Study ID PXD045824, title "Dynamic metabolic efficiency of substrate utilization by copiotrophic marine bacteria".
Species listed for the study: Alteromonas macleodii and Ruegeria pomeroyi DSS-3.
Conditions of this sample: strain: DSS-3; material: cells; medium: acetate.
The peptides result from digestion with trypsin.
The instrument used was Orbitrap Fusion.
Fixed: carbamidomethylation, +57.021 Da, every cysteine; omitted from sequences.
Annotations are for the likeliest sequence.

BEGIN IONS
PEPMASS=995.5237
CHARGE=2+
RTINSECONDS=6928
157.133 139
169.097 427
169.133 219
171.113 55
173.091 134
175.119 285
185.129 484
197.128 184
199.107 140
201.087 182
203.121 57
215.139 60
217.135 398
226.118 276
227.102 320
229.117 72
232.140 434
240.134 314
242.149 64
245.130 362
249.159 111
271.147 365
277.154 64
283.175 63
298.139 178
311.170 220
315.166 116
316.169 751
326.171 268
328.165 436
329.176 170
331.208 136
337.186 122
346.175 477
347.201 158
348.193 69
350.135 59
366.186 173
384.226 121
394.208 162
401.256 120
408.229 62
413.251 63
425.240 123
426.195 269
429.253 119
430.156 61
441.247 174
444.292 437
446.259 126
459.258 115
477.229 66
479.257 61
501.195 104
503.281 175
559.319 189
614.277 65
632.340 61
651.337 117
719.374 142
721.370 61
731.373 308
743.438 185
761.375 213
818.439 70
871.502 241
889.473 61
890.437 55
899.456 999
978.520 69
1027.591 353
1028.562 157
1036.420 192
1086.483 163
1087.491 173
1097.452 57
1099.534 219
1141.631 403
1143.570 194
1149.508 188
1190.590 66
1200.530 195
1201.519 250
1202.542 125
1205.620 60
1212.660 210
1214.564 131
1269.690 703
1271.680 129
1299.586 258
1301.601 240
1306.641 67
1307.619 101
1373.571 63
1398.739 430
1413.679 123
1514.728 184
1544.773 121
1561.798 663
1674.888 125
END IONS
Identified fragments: b(3) = 316.169; y(13) = 1269.690; y(15) = 1561.798; b(2) = 185.129; y(4) = 444.292; y(2) = 232.140; y(14) = 1398.739; y(11) = 1141.631; y(10) = 1027.591; y(1) = 175.119; y(8) = 871.502; y(12) = 1212.660; y(5) = 559.319; y(7) = 743.438; a(2) = 157.133; y(3) = 331.208; y(16) = 1674.888; y(15)-NH3 = 1544.773; a(4) = 401.256; b(4) = 429.253; YEG internal = 350.135
Putative IDs:
  IAMIYEGANGVQALDLVGR, probability 99%
Modifications: none
Molecular formula: C87H144N24O27S
Explained intensity: 33%
Cleavages seen: 15 of 18
Organism: Ruegeria pomeroyi
Neutral mass: 1989.033 Da